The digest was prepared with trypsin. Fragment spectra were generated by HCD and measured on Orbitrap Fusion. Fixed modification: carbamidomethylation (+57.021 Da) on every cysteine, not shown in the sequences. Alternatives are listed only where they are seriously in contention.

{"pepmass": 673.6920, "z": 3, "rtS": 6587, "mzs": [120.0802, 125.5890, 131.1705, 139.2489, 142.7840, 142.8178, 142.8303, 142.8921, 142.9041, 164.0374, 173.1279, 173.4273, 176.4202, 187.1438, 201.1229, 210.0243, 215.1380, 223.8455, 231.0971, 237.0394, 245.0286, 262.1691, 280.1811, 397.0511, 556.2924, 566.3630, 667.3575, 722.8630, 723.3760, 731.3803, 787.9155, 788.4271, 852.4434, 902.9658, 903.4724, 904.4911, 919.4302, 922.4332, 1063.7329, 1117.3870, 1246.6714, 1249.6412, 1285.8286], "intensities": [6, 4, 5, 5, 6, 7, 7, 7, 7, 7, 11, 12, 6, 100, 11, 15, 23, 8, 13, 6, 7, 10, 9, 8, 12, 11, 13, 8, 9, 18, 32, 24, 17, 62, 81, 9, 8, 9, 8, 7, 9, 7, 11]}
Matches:
  TLTEIQSTADR[Label:13C(6)]QIFEEK[Label:2H(4)] (near certain)
Modified residues: a heavy SILAC label on R11 and a SILAC label on K17; Molecular formula: C80[13C]6H137[2H]4N23O32; Calculated mass: 2018.0565 Da; Precursor error: -1.2 ppm; Backbone bonds with an ion: 8 of 16; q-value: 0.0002
Peaks accounted for: {"187.1438": "a(2)", "903.4724": "y(15)++ iso1", "902.9658": "y(15)++", "787.9155": "y(13)++", "215.1380": "b(2)", "731.3803": "y(12)++", "852.4434": "y(14)++", "231.0971": "internal-TE", "667.3575": "y(11)++", "556.2924": "y(4)", "262.1691": "y(2)-H2O", "1246.6714": "y(10)", "723.3760": "b(13)-H2O++", "280.1811": "y(2)", "722.8630": "y(12)-NH3++", "120.0802": "Imm-F"}